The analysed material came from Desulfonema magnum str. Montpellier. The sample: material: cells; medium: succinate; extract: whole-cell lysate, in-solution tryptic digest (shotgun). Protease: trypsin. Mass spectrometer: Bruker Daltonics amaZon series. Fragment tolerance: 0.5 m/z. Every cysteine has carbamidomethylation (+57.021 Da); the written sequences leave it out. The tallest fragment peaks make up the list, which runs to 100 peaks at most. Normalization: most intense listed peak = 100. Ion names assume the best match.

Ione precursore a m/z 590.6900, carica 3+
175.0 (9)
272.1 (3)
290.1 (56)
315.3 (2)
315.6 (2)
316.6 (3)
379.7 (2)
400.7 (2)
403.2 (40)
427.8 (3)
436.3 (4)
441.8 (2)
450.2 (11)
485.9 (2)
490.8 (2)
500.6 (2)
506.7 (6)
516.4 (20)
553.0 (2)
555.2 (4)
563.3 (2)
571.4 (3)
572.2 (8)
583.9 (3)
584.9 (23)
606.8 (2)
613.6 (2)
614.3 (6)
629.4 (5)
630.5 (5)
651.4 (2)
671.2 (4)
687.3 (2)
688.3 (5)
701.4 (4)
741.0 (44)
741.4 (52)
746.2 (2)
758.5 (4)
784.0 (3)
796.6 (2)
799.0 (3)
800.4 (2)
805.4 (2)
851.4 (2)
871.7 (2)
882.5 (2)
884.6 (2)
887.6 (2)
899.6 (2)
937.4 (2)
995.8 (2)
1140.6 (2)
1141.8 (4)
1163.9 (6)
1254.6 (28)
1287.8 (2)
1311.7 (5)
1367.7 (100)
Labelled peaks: 272.1 = y3-H2O | 290.1 = y3 | 403.2 = y4 | 450.2 = b9-NH3++ | 516.4 = y5 | 571.4 = b11++ | 584.9 = prec-H2O+++ | 629.4 = y6 | 741.4 = b14++ | 1254.6 = b12 | 1367.7 = b13
Proposed peptide: MKPTSGP[+15.9949]SLLLLLLASL
Conf.: tentative, 45%
Other possibilities: M[+15.9949]KPTSGPSLLLLLLASL (speculative, 15%); another sequence or form (tentative, 40%)
Observed mass: 1769.048 Da